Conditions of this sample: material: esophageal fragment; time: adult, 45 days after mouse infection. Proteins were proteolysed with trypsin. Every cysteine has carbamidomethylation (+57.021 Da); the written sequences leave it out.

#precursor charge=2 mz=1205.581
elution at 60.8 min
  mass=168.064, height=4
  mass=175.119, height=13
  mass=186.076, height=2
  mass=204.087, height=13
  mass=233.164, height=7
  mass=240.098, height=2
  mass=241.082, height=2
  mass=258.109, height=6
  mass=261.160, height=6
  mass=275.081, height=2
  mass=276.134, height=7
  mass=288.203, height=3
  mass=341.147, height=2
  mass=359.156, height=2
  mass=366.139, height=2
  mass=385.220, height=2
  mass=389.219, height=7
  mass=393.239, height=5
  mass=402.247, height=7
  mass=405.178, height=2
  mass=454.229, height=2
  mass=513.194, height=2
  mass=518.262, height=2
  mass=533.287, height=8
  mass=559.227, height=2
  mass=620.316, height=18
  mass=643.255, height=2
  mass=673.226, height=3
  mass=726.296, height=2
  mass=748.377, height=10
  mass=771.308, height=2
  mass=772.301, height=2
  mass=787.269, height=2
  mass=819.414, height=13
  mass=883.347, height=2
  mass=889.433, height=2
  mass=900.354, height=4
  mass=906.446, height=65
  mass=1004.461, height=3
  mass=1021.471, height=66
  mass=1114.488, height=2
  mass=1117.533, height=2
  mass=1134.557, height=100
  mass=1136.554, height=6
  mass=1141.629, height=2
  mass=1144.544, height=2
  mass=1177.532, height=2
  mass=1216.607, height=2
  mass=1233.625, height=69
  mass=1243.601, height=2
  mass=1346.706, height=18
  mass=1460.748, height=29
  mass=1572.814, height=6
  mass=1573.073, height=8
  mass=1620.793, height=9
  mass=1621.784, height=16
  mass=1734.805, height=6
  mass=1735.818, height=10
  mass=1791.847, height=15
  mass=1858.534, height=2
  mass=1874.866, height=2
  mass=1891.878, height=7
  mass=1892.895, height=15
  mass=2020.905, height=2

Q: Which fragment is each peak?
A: 175.119 = y1, 288.203 = y2, 402.247 = y3, 533.287 = y4, 620.316 = y5, 748.377 = y6, 819.414 = y7, 906.446 = y8, 1021.471 = y9, 1134.557 = y10, 1233.625 = y11, 1346.706 = y12, 1460.748 = y13, 1620.793 = y14, 1791.847 = y16, 1892.895 = y17, 261.160 = b2, 389.219 = b3, 518.262 = b4, 1177.532 = b10, 385.220 = y3-17, 1117.533 = y10-17, 1216.607 = y11-17, 1874.866 = y17-18, 233.164 = a2, 240.098 = internal QE-18, 258.109 = internal QE, 275.081 = internal NC, 276.134 = internal FQ, 341.147 = internal QET-18, 359.156 = internal QET, 405.178 = internal FQE, 1621.784 = y14 iso1

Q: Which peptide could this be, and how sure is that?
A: LFQETGNCNLVIDSAQSMNIR [very high]

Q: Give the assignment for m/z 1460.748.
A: The ion observed at m/z 1460.748 is y13. It represents the last 13 residues (NLVIDSAQSMNIR), charge 1+.